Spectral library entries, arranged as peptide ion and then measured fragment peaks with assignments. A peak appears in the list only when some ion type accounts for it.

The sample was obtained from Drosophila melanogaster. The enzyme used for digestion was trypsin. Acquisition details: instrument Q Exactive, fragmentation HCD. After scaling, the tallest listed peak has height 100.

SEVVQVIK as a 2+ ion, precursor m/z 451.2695
101.071 9 imm Q
102.055 8 imm E
129.102 32 y1-H2O
130.086 15 y1-NH3
147.113 29 y1
171.149 9 int VV-CO
185.165 4 int VI-CO
189.087 100 a2
199.071 3 b2-H2O
199.144 8 int VV
200.139 6 int VQ-CO
213.159 3 int VI
217.082 78 b2
228.134 34 int VQ
244.165 10 y4++
260.197 18 y2
298.139 3 b3-H2O
316.150 9 b3
327.202 64 int VVQ
341.218 13 int QVI
359.265 14 y3
426.270 19 int VVQV
440.287 5 int VQVI
469.313 6 y4-H2O
470.298 12 y4-NH3
487.325 15 y4
586.392 36 y5
685.459 47 y6
814.500 2 y7
Certainty: secure

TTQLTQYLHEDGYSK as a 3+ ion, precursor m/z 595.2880
101.071 56 imm Q
102.055 21 imm E
110.072 97 imm H
129.102 71 y1-H2O
130.086 80 y1-NH3
136.076 100 imm Y
147.113 52 y1
175.107 39 a2
185.092 19 b2-H2O
203.103 18 b2
234.145 26 y2
418.182 13 y7++
454.232 22 y4
569.259 13 y5
670.811 14 y11++
698.298 16 y6
835.357 29 y7
948.446 17 y8
1111.503 18 y9
Certainty: secure

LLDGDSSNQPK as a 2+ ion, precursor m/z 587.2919
101.071 14 imm Q
129.102 45 y1-H2O
130.086 18 y1-NH3
147.113 30 y1
199.180 100 a2
201.123 9 int LD-CO
226.155 8 y2-H2O
227.175 21 b2
229.119 8 int LD
244.165 30 y2
354.212 5 y3-H2O
355.196 6 y3-NH3
573.295 6 y5
660.333 18 y6
775.350 7 y7
832.379 21 y8
913.381 5 b9-NH3
929.404 5 y9-H2O
930.372 8 y9-NH3
947.403 70 y9
1060.472 12 y10
Certainty: secure

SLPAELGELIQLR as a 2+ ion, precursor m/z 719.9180
101.071 12 imm Q
102.055 14 imm E
173.128 54 a2
175.119 24 y1
201.123 21 b2
280.165 7 b3-H2O
288.202 10 y2
298.140 82 int PAE
298.175 7 b3
300.155 8 int ELG
411.227 18 int LPAE
416.262 19 y3
529.346 17 y4
597.287 7 int PAELGE
619.859 20 y11++
642.429 19 y5
771.477 14 y6
828.493 100 y7
941.578 50 y8
1070.621 48 y9
1141.658 34 y10
1238.710 29 y11
Certainty: secure